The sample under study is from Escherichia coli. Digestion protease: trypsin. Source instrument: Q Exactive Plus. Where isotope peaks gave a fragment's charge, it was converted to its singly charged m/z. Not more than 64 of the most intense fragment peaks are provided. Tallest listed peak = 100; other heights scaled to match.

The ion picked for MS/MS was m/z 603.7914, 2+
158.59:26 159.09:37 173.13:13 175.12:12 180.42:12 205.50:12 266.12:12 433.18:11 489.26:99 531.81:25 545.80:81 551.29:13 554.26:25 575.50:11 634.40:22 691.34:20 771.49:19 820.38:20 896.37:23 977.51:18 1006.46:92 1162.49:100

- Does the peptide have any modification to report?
  No, none to report.

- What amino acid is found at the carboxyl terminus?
  R = arginine.

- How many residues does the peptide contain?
  Residue count: 10.

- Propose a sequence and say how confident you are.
  1) VTWEDGKSER [near certain, 99%]

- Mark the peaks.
    175.12 y1
  691.34 y6
  820.38 y7
  1006.46 y8
  554.26 y9^2
  173.13 a2
  159.09 Imm-W

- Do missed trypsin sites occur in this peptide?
  Yes; the enzyme missed 1, after K7.

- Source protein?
  Protein UshA (ushA, P07024), residues 323 to 332.

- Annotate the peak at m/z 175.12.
  Ion y1 is the peak at m/z 175.12: the last residue (R), charge 1+.

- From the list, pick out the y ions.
  y1, y6, y7, y8 and y9.